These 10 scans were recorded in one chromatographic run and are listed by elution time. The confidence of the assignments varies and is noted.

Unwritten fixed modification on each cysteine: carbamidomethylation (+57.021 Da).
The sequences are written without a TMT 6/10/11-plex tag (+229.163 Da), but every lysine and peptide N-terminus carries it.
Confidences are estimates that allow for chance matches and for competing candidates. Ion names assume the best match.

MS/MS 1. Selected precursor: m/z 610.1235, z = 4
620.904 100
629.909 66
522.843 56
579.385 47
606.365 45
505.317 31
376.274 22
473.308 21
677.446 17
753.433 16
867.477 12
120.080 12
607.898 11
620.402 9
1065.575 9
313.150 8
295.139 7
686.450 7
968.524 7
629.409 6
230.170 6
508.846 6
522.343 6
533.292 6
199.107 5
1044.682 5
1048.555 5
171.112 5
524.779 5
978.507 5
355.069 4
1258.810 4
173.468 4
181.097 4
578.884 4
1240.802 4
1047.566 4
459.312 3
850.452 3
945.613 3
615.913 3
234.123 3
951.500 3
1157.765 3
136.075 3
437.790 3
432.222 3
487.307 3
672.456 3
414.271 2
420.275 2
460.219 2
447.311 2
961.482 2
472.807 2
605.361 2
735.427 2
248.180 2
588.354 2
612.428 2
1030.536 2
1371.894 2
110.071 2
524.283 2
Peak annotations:
m/z 376.274: y1 +K
m/z 505.317: y2 +E
m/z 606.365: y3 +T
m/z 753.433: y4 +F
m/z 867.477: y5 +N
m/z 968.524: y6 +T
m/z 1065.575: y7 +P
m/z 533.292: y7++
m/z 437.790: b4++
m/z 945.613: b5 +A
m/z 473.308: b5++
m/z 1044.682: b6 +V
m/z 522.843: b6++
m/z 1157.765: b7 +I
m/z 579.385: b7++
m/z 1258.810: b8 +T
m/z 629.909: b8++
m/z 1371.894: b9 +I
m/z 686.450: b9++
m/z 487.307: y2-H2O
m/z 588.354: y3-H2O
m/z 735.427: y4-H2O
m/z 850.452: y5-NH3
m/z 951.500: y6-NH3
m/z 1047.566: y7-H2O
m/z 1048.555: y7-NH3
m/z 524.283: y7-H2O++
m/z 524.779: y7-NH3++
m/z 1240.802: b8-H2O
m/z 620.904: b8-H2O++
m/z 677.446: b9-H2O++
m/z 171.112: int AV
m/z 181.097: int PT-H2O
m/z 199.107: int PT
m/z 295.139: int PTN-H2O
m/z 313.150: int PTN
m/z 460.219: int PTNF
m/z 120.080: immonium F
m/z 230.170: cleaved tag
Rank 1: KVTSAVITIPTNFTEK with an M+1 precursor
Reliability: very strong
Other contenders: none found
Protein: Putative heat shock protein (CTHT_0008010, G0RZX9) | Organism: Chaetomium thermophilum

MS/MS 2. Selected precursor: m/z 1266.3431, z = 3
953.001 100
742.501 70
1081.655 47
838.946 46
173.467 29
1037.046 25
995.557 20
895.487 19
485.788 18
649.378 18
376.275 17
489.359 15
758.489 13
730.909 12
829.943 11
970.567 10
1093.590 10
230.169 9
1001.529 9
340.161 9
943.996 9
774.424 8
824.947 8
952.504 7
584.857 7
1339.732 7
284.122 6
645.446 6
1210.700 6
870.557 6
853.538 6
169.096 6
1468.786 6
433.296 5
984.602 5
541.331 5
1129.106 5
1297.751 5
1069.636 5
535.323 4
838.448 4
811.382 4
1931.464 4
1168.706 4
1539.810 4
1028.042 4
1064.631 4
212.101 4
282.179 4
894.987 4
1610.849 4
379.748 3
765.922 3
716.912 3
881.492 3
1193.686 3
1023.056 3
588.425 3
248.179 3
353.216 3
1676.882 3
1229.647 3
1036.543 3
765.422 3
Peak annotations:
m/z 376.275: y1 +K
m/z 489.359: y2 +L
m/z 588.425: y3 +V
m/z 645.446: y4 +G
m/z 742.501: y5 +P
m/z 870.557: y6 +Q
m/z 984.602: y7 +N
m/z 1081.655: y8 +P
m/z 541.331: y8++
m/z 1210.700: y9 +E
m/z 1339.732: y10 +E
m/z 1468.786: y11 +E
m/z 1539.810: y12 +A
m/z 1610.849: y13 +A
m/z 758.489: b3 +NGK
m/z 379.748: b3++
m/z 970.567: b5 +PD
m/z 485.788: b5++
m/z 1069.636: b6 +V
m/z 535.323: b6++
m/z 1168.706: b7 +V
m/z 584.857: b7++
m/z 1297.751: b8 +E
m/z 649.378: b8++
m/z 730.909: b9++ +Y
m/z 774.424: b10++ +S
m/z 1676.882: b11 +E
m/z 838.946: b11++
m/z 895.487: b12++ +I
m/z 953.001: b13++ +D
m/z 1001.529: b14++ +P
m/z 1037.046: b15++ +A
m/z 1093.590: b16++ +I
m/z 1129.106: b17++ +A
m/z 853.538: y6-NH3
m/z 1064.631: y8-NH3
m/z 765.422: b10-H2O++
m/z 829.943: b11-H2O++
m/z 943.996: b13-H2O++
m/z 1028.042: b15-H2O++
m/z 169.096: int PA
m/z 212.101: int PN
m/z 282.179: int PAI
m/z 284.122: int DPA
m/z 340.161: int PNQ
m/z 353.216: int PAIA
m/z 230.169: cleaved tag
m/z 765.922: b10-H2O++ isotope
Rank 1: NGKPDVVEYSEIDPAIAAEEEPNQPGVLK with an M+1 precursor
Reliability: very strong
Other contenders: none found
Protein: UDP-N-acetylglucosamine diphosphorylase (CTHT_0058610, G0SCW5) | Organism: Chaetomium thermophilum

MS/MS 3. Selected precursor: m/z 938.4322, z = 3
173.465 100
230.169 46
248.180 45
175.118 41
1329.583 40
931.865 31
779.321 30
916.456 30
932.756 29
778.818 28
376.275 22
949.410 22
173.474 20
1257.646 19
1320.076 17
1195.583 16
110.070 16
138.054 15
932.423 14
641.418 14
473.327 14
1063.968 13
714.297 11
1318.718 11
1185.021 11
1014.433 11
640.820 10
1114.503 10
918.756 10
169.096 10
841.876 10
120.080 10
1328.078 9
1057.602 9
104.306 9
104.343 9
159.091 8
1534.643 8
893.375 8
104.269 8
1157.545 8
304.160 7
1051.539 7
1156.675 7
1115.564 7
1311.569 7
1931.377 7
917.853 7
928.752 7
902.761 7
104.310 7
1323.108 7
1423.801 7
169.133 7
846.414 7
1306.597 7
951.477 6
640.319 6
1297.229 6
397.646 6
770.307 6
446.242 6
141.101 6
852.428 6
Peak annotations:
m/z 175.118: y1 +R
m/z 304.160: y2 +E
m/z 778.818: y12++
m/z 949.410: y15++ +LID
m/z 446.242: b2 +SE
m/z 916.456: b6
m/z 1257.646: b9 +LID
m/z 1320.076: b20++
m/z 1114.503: y9-NH3
m/z 770.307: y12-NH3++
m/z 1311.569: b20-NH3++
m/z 932.423: prec-H2O+++
m/z 932.756: prec-NH3+++
m/z 110.070: immonium H
m/z 120.080: immonium F
m/z 230.169: cleaved tag
m/z 779.321: y12++ isotope
Rank 1: SENLQDLIDECNACNVVFHER with a sodium ion in place of a proton (+21.982 Da) (unlocalised)
Reliability: weak
Other contenders: none found

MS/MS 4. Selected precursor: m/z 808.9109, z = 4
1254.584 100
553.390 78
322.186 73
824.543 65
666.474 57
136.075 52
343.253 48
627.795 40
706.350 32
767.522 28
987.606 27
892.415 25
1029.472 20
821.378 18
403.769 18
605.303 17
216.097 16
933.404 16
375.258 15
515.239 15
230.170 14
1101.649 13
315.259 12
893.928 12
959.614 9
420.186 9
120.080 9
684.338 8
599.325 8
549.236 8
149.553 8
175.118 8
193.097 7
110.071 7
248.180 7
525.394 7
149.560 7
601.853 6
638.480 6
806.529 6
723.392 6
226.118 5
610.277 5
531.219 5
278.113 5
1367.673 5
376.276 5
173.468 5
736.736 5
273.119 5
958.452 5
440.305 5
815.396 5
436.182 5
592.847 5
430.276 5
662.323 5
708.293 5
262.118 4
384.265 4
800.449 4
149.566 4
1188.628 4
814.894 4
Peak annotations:
m/z 175.118: y1 +R
m/z 322.186: y2 +F
m/z 605.303: y5 +PAD
m/z 706.350: y6 +T
m/z 821.378: y7 +D
m/z 892.415: y8 +A
m/z 1029.472: y9 +H
m/z 515.239: y9++
m/z 1254.584: y11 +PQ
m/z 627.795: y11++
m/z 1367.673: y12 +I
m/z 684.338: y12++
m/z 814.894: y14++ +NF
m/z 893.928: y16++ +GT
m/z 958.452: y17++ +E
m/z 343.253: b1 +I
m/z 440.305: b2 +P
m/z 553.390: b3 +I
m/z 666.474: b4 +I
m/z 767.522: b5 +T
m/z 824.543: b6 +G
m/z 987.606: b7 +Y
m/z 1101.649: b8 +N
m/z 420.186: y3-NH3
m/z 806.529: b6-H2O
m/z 315.259: a1
m/z 525.394: a3
m/z 638.480: a4
m/z 959.614: a7
m/z 216.097: int NT
m/z 226.118: int PQ
m/z 262.118: int NF
m/z 273.119: int GTN
m/z 278.113: int YN
m/z 436.182: int TGYN
m/z 110.071: immonium H
m/z 120.080: immonium F
m/z 136.075: immonium Y
m/z 230.170: cleaved tag
m/z 815.396: y14++ isotope
Rank 1: IPIITGYNTNEGTNFIPQHADTPADFR with an M+1 precursor
Reliability: very strong
Other contenders: none found
Protein: Carboxylic ester hydrolase (CTHT_0002330, G0RZB1) | Organism: Chaetomium thermophilum

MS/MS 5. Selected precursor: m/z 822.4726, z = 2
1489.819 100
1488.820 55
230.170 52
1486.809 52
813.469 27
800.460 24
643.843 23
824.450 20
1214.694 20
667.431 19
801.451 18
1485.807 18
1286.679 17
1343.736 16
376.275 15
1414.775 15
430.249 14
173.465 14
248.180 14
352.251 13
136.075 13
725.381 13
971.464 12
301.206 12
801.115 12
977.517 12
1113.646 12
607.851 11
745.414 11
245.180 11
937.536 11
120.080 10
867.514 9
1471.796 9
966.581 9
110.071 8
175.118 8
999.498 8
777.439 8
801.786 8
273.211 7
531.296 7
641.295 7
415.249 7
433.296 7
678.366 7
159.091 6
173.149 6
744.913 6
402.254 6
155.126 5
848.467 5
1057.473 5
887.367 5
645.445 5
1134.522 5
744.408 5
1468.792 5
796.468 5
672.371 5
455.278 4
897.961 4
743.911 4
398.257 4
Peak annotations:
m/z 376.275: y1 +K
m/z 433.296: y2 +G
m/z 645.445: y4 +IV
m/z 796.468: y5 +E[Cation:Na]
m/z 867.514: y6 +A
m/z 966.581: y7 +V
m/z 1113.646: y8 +F
m/z 1214.694: y9 +T
m/z 607.851: y9++
m/z 1343.736: y10 +E
m/z 672.371: y10++
m/z 301.206: b1 +A
m/z 430.249: b2 +E
m/z 531.296: b3 +T
m/z 678.366: b4 +F
m/z 777.439: b5 +V
m/z 848.467: b6 +A
m/z 999.498: b7 +E[Cation:Na]
m/z 273.211: a1
m/z 402.254: a2
m/z 813.469: prec-H2O++
m/z 120.080: immonium F
m/z 230.170: cleaved tag
Rank 1: AETFVAEIVGK with a sodium ion in place of a proton (+21.982 Da); the site is not settled
Reliability: strong
Other contenders: none found
Protein: Malate dehydrogenase (CTHT_0070260, G0SHJ7) | Organism: Chaetomium thermophilum

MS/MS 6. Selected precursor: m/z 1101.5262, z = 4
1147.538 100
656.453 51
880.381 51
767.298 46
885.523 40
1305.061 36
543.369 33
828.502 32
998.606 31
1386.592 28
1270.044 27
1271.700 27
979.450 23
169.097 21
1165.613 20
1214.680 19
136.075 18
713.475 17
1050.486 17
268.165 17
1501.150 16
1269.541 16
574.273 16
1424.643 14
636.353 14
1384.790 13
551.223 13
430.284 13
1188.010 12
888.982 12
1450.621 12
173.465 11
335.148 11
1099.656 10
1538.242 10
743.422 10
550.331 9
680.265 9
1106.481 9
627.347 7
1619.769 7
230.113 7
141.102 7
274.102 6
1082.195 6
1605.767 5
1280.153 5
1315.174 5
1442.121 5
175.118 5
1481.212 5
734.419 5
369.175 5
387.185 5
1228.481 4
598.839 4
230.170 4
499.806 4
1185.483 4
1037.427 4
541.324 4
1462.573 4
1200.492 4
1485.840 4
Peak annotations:
m/z 175.118: y1 +R
m/z 335.148: y2 +C
m/z 551.223: y4 +SE
m/z 680.265: y5 +E
m/z 767.298: y6 +S
m/z 880.381: y7 +L
m/z 979.450: y8 +V
m/z 1050.486: y9 +A
m/z 1147.538: y10 +P
m/z 574.273: y10++
m/z 1424.643: y13 +GGY
m/z 430.284: b2 +SI
m/z 543.369: b3 +L
m/z 656.453: b4 +I
m/z 713.475: b5 +G
m/z 828.502: b6 +N[Deamidated]
m/z 885.523: b7 +G
m/z 998.606: b8 +L
m/z 1099.656: b9 +T
m/z 1214.680: b10 +D
m/z 1271.700: b11 +G
m/z 1384.790: b12 +L
m/z 1485.840: b13 +T
m/z 1165.613: b19++
m/z 141.102: int PA-CO
m/z 169.097: int PA
m/z 230.113: int TQ
m/z 268.165: int PAV
m/z 274.102: int TDG
m/z 387.185: int N[Deamidated]GLT
m/z 136.075: immonium Y
m/z 230.170: cleaved tag
Rank 1: SILIGN[Deamidated]GLTDGLTQYAYYRPM[Oxidation]ACGDGGYPAVLSESECR with an M+2 precursor
Reliability: strong
Other contenders: none found
Protein: Carboxypeptidase (CTHT_0026440, G0S6J5) | Organism: Chaetomium thermophilum

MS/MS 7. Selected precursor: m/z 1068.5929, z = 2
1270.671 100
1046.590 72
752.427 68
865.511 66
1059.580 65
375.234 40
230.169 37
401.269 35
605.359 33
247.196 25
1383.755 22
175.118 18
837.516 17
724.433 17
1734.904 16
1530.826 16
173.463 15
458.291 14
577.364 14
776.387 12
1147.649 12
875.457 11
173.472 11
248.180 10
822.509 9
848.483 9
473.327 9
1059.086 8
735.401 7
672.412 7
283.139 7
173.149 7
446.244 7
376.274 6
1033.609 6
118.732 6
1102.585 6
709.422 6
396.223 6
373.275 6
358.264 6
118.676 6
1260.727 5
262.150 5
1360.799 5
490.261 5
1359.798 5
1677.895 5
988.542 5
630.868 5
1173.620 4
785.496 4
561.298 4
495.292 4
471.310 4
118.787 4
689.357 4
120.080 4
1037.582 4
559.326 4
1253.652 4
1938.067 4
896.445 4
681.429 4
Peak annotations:
m/z 376.274: y1 +K
m/z 473.327: y2 +P
m/z 446.244: b2 +SE
m/z 559.326: b3 +L
m/z 672.412: b4 +L
m/z 785.496: b5 +I
m/z 1046.590: b7 +FN
m/z 358.264: y1-H2O
m/z 1059.086: prec-NH3++
m/z 120.080: immonium F
m/z 230.169: cleaved tag
m/z 1059.580: prec-NH3++ isotope
Rank 1: SELLIFNIEDEEPK with an M+2 precursor
Reliability: very weak
Other contenders: none found

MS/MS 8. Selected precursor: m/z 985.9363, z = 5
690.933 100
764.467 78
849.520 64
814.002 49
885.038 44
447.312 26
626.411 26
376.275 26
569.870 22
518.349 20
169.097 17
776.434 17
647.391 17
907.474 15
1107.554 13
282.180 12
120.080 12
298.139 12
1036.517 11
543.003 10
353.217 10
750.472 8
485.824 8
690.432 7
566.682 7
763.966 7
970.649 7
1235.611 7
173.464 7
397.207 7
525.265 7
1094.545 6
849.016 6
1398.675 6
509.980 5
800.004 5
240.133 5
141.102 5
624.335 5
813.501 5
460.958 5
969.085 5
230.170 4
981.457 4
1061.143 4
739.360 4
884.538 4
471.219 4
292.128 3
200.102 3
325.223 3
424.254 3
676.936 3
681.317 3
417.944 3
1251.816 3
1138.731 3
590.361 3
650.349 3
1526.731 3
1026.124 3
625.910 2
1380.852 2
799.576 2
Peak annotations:
m/z 376.275: y1 +K
m/z 447.312: y2 +A
m/z 518.349: y3 +A
m/z 647.391: y4 +E
m/z 776.434: y5 +E
m/z 907.474: y6 +M
m/z 1036.517: y7 +E
m/z 1107.554: y8 +A
m/z 1235.611: y9 +Q
m/z 1398.675: y10 +Y
m/z 1526.731: y11 +Q
m/z 799.576: b3 +KLV
m/z 970.649: b5 +GN
m/z 485.824: b5++
m/z 1138.731: b7 +PA
m/z 569.870: b7++
m/z 1251.816: b8 +L
m/z 626.411: b8++
m/z 1380.852: b9 +E
m/z 690.933: b9++
m/z 764.467: b10++ +F
m/z 814.002: b11++ +V
m/z 849.520: b12++ +A
m/z 885.038: b13++ +A
m/z 969.085: b15++ +PA
m/z 1061.143: b17++ +LA
m/z 141.102: int PA-CO
m/z 169.097: int PA
m/z 200.102: int AQ
m/z 240.133: int AAP
m/z 282.180: int PAL
m/z 292.128: int QY
m/z 298.139: int PAE
m/z 353.217: int APAL
m/z 397.207: int PAEV
m/z 471.219: int QVDQ
m/z 525.265: int PAEVQ
m/z 624.335: int PAEVQV
m/z 120.080: immonium F
m/z 230.170: cleaved tag
Rank 1: KLVGNPALEFVAAPALAPAEVQVDQNLLAQYQAEMEEAAK with an M+1 precursor
Reliability: weak
Other contenders: KLVGNPALEFVAAPALAPAEVQVDQN[Deamidated]LLAQYQAEMEEAAK - very weak; KLVGNPALEFVAAPALAPAEVQ[Deamidated]VDQNLLAQYQAEMEEAAK - very weak; KLVGNPALEFVAAPALAPAEVQVDQ[Deamidated]NLLAQYQAEMEEAAK - very weak
The 1 Da shift has two readings: isotope or deamidation.
Protein: GTP-binding nuclear protein (CTHT_0053970, G0SBL1) | Organism: Chaetomium thermophilum

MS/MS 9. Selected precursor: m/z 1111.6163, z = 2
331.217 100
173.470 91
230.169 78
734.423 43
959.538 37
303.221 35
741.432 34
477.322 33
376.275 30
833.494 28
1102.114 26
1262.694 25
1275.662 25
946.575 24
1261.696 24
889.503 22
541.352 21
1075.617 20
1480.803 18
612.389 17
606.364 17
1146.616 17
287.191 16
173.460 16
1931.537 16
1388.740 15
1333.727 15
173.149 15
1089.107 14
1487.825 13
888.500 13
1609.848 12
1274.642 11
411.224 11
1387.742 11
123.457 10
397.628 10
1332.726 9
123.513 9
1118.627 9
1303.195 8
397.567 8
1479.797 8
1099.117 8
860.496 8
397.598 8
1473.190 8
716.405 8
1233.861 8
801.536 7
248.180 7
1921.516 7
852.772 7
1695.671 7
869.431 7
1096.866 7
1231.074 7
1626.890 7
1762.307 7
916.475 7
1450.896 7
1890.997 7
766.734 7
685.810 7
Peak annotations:
m/z 376.275: y1 +K
m/z 477.322: y2 +T
m/z 606.364: y3 +E
m/z 734.423: y4 +Q
m/z 833.494: y5 +V
m/z 946.575: y6 +L
m/z 1075.617: y7 +E
m/z 1261.696: y8 +W
m/z 1332.726: y9 +A
m/z 1479.797: y10 +F
m/z 331.217: b1 +T
m/z 541.352: b3 +PL
m/z 612.389: b4 +A
m/z 741.432: b5 +E
m/z 888.500: b6 +F
m/z 959.538: b7 +A
m/z 1387.742: b10 +WEL
m/z 716.405: y4-H2O
m/z 303.221: a1
m/z 411.224: int PLAE
m/z 230.169: cleaved tag
m/z 889.503: b6 isotope
m/z 1262.694: y8 isotope
m/z 1333.727: y9 isotope
m/z 1388.740: b10 isotope
m/z 1480.803: y10 isotope
Rank 1: TPLAEFAWELVQETK with an M+2 precursor
Reliability: very strong
Other contenders: none found
Protein: Aminoglycoside phosphotransferase domain-containing protein (CTHT_0003060, G0RZI3) | Organism: Chaetomium thermophilum

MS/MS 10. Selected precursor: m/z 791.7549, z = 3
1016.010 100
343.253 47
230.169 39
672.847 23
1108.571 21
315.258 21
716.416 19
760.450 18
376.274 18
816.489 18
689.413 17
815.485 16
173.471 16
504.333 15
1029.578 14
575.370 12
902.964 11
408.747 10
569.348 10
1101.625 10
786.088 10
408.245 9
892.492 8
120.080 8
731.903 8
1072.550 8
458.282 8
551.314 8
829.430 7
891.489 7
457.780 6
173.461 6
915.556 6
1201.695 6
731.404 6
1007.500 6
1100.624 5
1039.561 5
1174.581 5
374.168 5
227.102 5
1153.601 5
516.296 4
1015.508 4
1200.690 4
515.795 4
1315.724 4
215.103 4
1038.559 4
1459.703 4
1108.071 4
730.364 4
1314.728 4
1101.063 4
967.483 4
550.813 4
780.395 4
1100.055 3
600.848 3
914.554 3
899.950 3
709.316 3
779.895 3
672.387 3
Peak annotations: nothing assigned
Rank 1: no confident match

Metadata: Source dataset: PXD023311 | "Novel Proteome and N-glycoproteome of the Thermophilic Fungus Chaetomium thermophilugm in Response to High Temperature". The analysed material came from Thermochaetoides thermophila. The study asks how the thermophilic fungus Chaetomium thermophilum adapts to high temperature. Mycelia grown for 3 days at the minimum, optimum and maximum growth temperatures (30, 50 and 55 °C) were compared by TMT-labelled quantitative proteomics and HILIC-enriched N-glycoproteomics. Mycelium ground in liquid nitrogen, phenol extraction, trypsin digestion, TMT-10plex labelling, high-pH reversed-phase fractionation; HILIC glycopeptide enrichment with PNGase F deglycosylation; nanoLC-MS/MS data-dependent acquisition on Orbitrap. The protease used was trypsin. Precursors were fragmented using HCD; instrument: Q Exactive Plus.